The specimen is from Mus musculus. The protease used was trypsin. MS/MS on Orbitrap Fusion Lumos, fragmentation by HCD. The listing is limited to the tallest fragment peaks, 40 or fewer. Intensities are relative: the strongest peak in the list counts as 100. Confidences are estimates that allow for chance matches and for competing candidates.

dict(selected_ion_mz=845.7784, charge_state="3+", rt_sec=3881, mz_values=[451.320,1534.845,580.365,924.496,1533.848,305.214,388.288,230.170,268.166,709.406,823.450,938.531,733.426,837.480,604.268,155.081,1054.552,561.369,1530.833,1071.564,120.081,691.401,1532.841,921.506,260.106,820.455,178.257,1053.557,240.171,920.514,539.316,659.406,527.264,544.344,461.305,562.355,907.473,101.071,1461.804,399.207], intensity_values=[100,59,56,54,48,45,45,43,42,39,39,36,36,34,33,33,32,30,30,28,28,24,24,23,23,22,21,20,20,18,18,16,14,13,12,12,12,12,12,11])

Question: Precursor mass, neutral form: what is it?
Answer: 2534.313 Da, which is the difference m/z − 1.00728 multiplied by 3.

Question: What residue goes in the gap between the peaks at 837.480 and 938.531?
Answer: Between the peaks lies a gap of 101.051, matching threonine (T), for which the residue mass is 101.048.

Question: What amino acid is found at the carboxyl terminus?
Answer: The residue is lysine (K).

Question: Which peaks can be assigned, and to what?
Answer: 101.071: a1 | 120.081: F immonium | 155.081: int. PG | 260.106: int. MQ | 268.166: int. PGI | 305.214: whole tag | 399.207: int. PGIM | 451.320: y1 | 527.264: int. PGIMQ | 544.344: b2-NH3 | 561.369: b2 | 562.355: y2-H2O | 580.365: y2 | 691.401: y3-H2O | 709.406: y3 | 820.455: b4-NH3 | 823.450: y4 | 837.480: b4 | 907.473: y5-NH3 | 920.514: b5-H2O | 921.506: b5-NH3 | 924.496: y5 | 938.531: b5 | 1053.557: y6-H2O | 1071.564: y6

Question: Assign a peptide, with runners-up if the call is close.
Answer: QK(tmtpro)FETPGIMQFTNEEK(tmtpro)
P(correct): 90%

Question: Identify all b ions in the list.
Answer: b2, b4 and b5.